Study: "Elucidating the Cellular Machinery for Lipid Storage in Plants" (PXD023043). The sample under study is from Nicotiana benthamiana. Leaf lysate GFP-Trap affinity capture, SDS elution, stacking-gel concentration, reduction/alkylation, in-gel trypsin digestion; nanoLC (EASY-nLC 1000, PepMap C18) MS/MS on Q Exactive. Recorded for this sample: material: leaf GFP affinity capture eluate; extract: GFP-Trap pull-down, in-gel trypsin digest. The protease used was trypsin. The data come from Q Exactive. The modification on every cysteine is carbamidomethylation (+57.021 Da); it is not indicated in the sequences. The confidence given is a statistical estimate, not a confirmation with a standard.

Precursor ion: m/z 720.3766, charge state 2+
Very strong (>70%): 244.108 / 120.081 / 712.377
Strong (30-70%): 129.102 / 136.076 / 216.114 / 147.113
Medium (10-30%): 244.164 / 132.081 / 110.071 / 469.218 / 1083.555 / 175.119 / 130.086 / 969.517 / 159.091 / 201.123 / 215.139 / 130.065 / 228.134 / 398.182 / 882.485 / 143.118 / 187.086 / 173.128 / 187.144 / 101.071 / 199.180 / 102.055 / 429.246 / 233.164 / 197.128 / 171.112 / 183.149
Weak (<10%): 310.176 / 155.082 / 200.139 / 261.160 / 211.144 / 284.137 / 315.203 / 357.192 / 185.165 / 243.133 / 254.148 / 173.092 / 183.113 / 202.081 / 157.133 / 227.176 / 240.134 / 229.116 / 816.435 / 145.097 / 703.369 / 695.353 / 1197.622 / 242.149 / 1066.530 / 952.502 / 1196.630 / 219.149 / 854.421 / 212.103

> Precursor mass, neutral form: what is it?
A neutral mass of 1438.739 Da follows from (m/z − 1.00728) × 2.

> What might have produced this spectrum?
GWLNSGLPWNAPK
Assignment confidence: 99%
Other contenders: none in contention

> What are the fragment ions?
y1-18 at 129.102, y1-17 at 130.086, y1 at 147.113, W immonium at 159.091, a2 at 216.114, b2 at 244.108, y2 at 244.164, y3 at 315.203, b3 at 357.192, internal PWN at 398.182, y4 at 429.246, internal PWNA at 469.218, y6-17 at 695.353, y6 at 712.377, y8 at 882.485, y9-17 at 952.502, y9 at 969.517, y10-17 at 1066.530, y10 at 1083.555, y11 at 1196.630

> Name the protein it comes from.
Rhodanese-like domain-containing protein 4, chloroplastic (LOC104213794, A0A1U7V9G6, Nicotiana sylvestris), residues 236 to 248; it is shared, with other genes numbering 1.

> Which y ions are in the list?
y1, y2, y3, y4, y6, y8, y9, y10 and y11.

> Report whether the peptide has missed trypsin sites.
Zero missed sites.

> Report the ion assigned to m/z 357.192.
The peak at m/z 357.192 comes from b3, that is, the first 3 residues (GWL), charge 1+.